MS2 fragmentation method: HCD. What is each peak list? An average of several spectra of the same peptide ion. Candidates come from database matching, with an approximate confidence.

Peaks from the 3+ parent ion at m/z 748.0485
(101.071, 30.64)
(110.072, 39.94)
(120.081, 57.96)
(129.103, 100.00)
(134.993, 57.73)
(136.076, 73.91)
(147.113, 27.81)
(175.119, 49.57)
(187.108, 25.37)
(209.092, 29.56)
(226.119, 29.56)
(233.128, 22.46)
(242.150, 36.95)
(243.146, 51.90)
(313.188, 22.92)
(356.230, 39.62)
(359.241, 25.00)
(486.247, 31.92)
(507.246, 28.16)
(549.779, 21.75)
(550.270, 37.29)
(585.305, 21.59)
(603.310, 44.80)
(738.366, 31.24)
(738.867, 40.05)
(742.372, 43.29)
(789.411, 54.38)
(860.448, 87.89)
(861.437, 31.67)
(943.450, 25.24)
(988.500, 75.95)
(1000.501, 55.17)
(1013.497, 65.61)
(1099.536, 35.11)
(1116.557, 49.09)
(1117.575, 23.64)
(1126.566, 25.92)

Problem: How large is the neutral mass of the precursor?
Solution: 2241.124 Da, where the mass equals 3 times (m/z − 1.00728).

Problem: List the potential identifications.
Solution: NKLNDLEDALQQAK(+58.01)EDLAR
ID confidence: firm

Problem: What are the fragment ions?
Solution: {"Q immonium": 101.071, "y1": 175.119, "b2-NH3": 226.119, "int LQ": 242.150, "b2": 243.146, "int ALQ": 313.188, "b3": 356.230, "y3": 359.241, "y8-NH3²⁺": 486.247, "b9²⁺": 507.246, "y9-H2O²⁺": 549.779, "y9-NH3²⁺": 550.270, "b5": 585.305, "y5": 603.310, "prec-NH3³⁺": 742.372, "y6": 789.411, "y7": 860.448, "y7 M+1": 861.437, "y8": 988.500, "y17²⁺": 1000.501, "b9": 1013.497, "y9-NH3": 1099.536, "y9": 1116.557, "y9 M+1": 1117.575, "b10": 1126.566}

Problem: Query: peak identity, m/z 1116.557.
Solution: That's y9 at m/z 1116.557, in other words the last 9 residues (QQAKEDLAR), charge 1+.

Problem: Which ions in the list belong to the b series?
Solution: b2, b3, b5, b9 and b10.

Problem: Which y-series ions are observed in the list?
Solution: y1, y3, y5, y6, y7, y8, y9 and y17.